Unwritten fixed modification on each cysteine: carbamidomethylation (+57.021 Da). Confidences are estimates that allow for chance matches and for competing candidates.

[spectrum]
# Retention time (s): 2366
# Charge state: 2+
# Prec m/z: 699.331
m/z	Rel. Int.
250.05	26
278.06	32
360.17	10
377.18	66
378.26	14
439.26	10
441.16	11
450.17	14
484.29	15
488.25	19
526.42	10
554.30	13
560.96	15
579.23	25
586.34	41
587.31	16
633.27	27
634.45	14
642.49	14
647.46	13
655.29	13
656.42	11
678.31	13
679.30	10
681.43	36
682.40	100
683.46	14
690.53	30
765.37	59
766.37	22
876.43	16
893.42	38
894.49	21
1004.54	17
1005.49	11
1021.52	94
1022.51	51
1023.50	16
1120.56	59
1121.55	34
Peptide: NYVQQSVEDSTK - high
Modified residues: none; Formula: C58H92N16O24; Theoretical neutral mass: 1396.6470 Da; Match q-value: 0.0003; Protein: Glucose-6-phosphate 1-dehydrogenase (zwf, A0A7V9Z3F2); Position in protein: 58-69; Organism: Thermaerobacillus caldiproteolyticus; Neutral mass: 1396.647 Da; Residues the ladder does not order: D9-K12
Fragment assignments: 250.05 is a2; 278.06 is b2; 360.17 is b3-NH3; 377.18 is b3; 378.26 is b3+i; 450.17 is y4; 488.25 is b4-NH3; 560.96 is y10^2; 579.23 is y5; 633.27 is b5; 634.45 is b5+i; 642.49 is y11^2; 678.31 is y6; 690.53 is precursor-H2O^2; 765.37 is y7; 766.37 is y7+i; 876.43 is y8-NH3; 893.42 is y8; 894.49 is y8+i; 1004.54 is y9-NH3; 1005.49 is y9-NH3+i; 1021.52 is y9; 1022.51 is y9+i; 1120.56 is y10; 1121.55 is y10+i

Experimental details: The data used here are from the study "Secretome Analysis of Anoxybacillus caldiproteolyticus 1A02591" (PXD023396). Sample origin: Thermaerobacillus caldiproteolyticus. Secreted proteases of a thermophilic deep-sea hydrothermal vent bacterium were surveyed to understand its role in organic nitrogen degradation. The strain was grown in casein medium and the culture supernatant proteome was analysed in a single run. Recorded for this sample: strain: 1A02591; material: culture supernatant (secretome); medium: casein medium (0.3% casein, 0.2% yeast extract, artificial seawater, pH 7.5); time: 12 h growth at 55°C; extract: TCA/acetone precipitated proteins, trypsin digest; genome: JAEILW000000000. Digestion enzyme: trypsin. Instrument: LTQ Orbitrap Elite, CID. Fragment masses are of low resolution, good to about 0.5 m/z.